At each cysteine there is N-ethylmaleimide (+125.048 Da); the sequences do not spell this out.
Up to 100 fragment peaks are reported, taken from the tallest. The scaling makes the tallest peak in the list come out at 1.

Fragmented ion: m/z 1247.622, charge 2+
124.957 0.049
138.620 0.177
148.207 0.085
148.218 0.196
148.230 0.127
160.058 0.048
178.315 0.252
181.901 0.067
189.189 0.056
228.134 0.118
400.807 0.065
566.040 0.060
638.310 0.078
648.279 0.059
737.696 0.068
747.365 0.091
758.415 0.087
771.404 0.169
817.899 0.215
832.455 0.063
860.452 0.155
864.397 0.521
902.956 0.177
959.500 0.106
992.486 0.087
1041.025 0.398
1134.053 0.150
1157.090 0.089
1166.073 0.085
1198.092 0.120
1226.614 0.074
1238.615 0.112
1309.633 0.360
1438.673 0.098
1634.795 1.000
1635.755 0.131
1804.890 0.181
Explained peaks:
638.310 y(4)
864.397 y(6)
992.486 y(7)
1309.633 y(10)
1438.673 y(11)
1634.795 y(13)
817.899 y(13)++
1804.890 y(15)
902.956 y(15)++
959.500 y(16)++
1041.025 y(17)++
1134.053 y(19)++
1198.092 y(20)++
228.134 b(2)
747.365 b(7)
860.452 b(8)
1157.090 b(20)++
832.455 a(8)
1238.615 precursor-H2O++
Best candidate: VQADYLGLPVEGPYKPEHYRY
Posterior probability: 0.99
Next best: -
Molecular formula: C117H168N28O33
Explained intensity: 69%
Residues the ladder does not order: A3-D4, P9-V10, G12-Y14, P16-E17, H18-R20

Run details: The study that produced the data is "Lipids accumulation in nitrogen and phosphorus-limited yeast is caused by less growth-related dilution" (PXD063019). Organisms in this study: Yarrowia lipolytica and Rhodotorula toruloides. The sample: strain: IFO0880; material: cells; method: label-free data-dependent acquisition, Orbitrap Fusion Lumos. Cleavage enzyme: trypsin. Fragmentation was done with HCD.